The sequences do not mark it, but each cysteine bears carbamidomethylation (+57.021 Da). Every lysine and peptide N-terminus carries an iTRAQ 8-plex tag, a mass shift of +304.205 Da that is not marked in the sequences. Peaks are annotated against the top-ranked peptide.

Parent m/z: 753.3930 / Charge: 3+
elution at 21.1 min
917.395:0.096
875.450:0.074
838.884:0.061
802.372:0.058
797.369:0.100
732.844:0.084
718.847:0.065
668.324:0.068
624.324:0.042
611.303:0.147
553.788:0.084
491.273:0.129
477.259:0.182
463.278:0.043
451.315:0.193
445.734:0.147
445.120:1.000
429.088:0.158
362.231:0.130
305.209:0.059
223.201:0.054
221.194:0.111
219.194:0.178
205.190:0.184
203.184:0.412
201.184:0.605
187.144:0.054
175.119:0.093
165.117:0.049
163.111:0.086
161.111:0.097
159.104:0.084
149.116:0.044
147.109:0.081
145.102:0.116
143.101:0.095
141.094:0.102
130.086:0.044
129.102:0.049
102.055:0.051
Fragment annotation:
- imm E, 102.055
- tag ion, 305.209
- b1, 362.231
- y1, 451.315
- a2, 463.278
- b2, 491.273
- b8²⁺, 553.788
- b9²⁺, 611.303
- b10²⁺, 668.324
- b11²⁺, 732.844
- b12²⁺, 797.369
- b13-H2O²⁺, 838.884
- b6-NH3, 875.450
Best match: GETSGRVDDNEETIK
Chance of being right: 99%
Theoretical neutral mass: 2257.1647 Da
Mass error: -3.3 ppm
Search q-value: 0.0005
Measured neutral mass: 2257.157 Da

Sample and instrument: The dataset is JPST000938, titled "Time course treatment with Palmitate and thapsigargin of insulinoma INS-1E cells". Sample organism: Rattus rattus. Sample details: material: INS-1E insulinoma cells; strain: INS-1E. Protease: trypsin. Instrument: LTQ Orbitrap Velos; fragmentation: HCD.